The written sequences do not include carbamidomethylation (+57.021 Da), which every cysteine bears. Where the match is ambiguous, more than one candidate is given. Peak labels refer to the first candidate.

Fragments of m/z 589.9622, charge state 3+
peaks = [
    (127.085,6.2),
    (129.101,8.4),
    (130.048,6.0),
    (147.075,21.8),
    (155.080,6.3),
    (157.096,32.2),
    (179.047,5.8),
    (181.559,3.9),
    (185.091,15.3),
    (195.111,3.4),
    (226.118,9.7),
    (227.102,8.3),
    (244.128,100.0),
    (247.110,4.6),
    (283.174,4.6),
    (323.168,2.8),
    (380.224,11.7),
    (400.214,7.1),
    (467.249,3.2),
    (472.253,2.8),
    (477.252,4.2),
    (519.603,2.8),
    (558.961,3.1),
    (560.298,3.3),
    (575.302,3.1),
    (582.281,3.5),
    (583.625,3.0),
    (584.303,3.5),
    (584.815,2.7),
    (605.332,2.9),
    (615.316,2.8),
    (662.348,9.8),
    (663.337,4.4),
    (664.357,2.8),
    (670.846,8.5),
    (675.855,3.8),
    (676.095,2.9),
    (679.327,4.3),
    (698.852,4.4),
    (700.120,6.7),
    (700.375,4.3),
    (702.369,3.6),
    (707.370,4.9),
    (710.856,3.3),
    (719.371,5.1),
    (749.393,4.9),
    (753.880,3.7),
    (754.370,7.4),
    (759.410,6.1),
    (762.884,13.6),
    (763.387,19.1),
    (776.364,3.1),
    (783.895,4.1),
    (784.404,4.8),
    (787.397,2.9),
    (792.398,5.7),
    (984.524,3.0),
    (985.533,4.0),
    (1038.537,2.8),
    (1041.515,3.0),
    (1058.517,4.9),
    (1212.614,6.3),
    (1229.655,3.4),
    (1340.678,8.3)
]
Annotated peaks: y2+ 244.128, a2+ 157.096, y1+ 147.075, b16++ isotope 763.387, b2+ 185.091, b16++ 762.884, y2-H2O+ 226.118, y2-NH3+ 227.102, b16-NH3++ 754.370, internal-PG 155.080, y1-NH3+ 130.048, y16++ 792.398, b8+ 749.393, internal-PGK 283.174, b15++ 698.852, y16-NH3++ 783.895, b16-H2O++ 753.880, internal-PP 195.111, b10++ 472.253, b12++ 584.815
Top hit: SPPGKPQGPPPQGGNQPQ (probable)
Molecular formula: C76H118N24O25
Theoretical neutral mass: 1766.8700 Da
Error: -3.0 ppm
Explained intensity: 58%
Observed mass: 1766.865 Da

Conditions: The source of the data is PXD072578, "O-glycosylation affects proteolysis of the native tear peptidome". The sample under study is from Homo sapiens. Endogenous (native) tear fluid peptides were profiled to characterise circulating O-glycopeptides and how O-glycan proximity affects proteolytic cleavage. Tear fluid from two individual donors and one pooled sample was analysed label-free without enzymatic digestion. Sample details: material: tear fluid; extract: endogenous peptides (10 kDa filtrate). Take into account that no protease digestion was applied to these peptides. These are HCD spectra acquired on Orbitrap Eclipse.